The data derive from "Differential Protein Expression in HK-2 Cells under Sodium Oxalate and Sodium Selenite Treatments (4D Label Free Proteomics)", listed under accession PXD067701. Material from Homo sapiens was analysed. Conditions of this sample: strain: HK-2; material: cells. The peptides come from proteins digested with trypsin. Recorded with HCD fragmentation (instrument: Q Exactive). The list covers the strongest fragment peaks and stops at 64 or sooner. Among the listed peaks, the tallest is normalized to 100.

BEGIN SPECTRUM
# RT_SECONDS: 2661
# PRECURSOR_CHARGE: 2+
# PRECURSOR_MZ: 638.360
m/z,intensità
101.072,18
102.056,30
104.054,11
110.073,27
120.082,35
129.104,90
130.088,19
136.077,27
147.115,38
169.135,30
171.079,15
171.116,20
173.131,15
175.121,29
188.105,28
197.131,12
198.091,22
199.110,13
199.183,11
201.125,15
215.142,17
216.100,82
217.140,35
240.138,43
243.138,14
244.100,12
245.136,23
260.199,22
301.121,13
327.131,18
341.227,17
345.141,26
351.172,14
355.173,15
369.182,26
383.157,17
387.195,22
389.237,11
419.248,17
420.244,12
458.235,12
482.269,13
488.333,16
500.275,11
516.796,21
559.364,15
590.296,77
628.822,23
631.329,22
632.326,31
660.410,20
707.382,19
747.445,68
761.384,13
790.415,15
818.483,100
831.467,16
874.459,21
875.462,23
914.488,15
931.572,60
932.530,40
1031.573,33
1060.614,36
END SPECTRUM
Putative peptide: NTELASTASLLR
ID confidence: near certain
Modifications: none
Elemental formula: C53H94N16O20
Precursor neutral mass: 1274.705 Da
Cleavage: one end was not made by the enzyme
Labelled peaks: immonium E = 102.056; y1 = 175.121; a2 = 188.105; b2-H2O = 198.091; b2 = 216.100; b3-H2O = 327.131; b3 = 345.141; b4 = 458.235; y4 = 488.333; y5 = 559.364; y6 = 660.410; y7 = 747.445; y8 = 818.483; y9 = 931.572; y10 = 1060.614